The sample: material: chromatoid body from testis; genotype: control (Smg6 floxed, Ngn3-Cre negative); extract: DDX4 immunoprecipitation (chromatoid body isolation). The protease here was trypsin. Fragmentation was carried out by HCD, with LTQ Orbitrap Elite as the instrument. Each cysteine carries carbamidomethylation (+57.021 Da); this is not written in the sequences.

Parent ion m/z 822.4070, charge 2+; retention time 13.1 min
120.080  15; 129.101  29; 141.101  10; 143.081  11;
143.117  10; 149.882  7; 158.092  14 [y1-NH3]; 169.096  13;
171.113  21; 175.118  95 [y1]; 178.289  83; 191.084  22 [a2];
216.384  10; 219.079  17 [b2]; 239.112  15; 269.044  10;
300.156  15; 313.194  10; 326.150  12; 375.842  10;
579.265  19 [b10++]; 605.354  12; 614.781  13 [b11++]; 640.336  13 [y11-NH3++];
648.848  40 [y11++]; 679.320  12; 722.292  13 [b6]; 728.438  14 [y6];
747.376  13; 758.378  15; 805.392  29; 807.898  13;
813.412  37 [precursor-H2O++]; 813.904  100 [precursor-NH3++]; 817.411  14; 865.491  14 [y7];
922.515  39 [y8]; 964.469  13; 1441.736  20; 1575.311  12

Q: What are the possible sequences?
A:
1. SMESMRGHLQAQLR	0.99

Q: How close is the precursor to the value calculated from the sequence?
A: m/z calculated: 822.4089. Resulting error: -2.3 ppm.

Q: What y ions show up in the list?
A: y1, y6, y7, y8 and y11.

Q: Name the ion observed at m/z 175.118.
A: m/z 175.118, ion y1, the last residue (R), charge 1+.